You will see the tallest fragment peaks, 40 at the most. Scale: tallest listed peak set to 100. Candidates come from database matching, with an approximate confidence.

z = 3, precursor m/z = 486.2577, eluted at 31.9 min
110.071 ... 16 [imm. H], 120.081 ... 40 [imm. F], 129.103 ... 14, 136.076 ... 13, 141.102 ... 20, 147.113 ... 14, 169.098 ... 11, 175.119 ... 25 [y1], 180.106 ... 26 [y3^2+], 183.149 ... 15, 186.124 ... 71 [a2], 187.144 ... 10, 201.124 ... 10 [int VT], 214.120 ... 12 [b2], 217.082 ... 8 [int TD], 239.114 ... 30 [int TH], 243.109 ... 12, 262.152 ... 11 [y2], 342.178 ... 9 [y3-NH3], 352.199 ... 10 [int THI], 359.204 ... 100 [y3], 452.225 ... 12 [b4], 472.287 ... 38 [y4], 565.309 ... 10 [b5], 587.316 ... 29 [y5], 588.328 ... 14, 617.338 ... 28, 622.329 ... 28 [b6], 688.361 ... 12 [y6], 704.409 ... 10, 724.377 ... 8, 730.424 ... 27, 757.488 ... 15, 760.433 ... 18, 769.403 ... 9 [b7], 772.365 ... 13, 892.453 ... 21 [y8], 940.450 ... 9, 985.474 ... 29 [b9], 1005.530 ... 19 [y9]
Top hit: [+57.0215]-GVTHIGFTDLPSR
ID confidence: moderate

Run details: Sample from Scophthalmus maximus. Experimental condition: material: liver lipid droplets; time: 48 hours post-injection; treatment: PBS injection (control). The peptides come from proteins digested with trypsin. The fragmentation method was HCD, and the measurements were made on Q Exactive HF.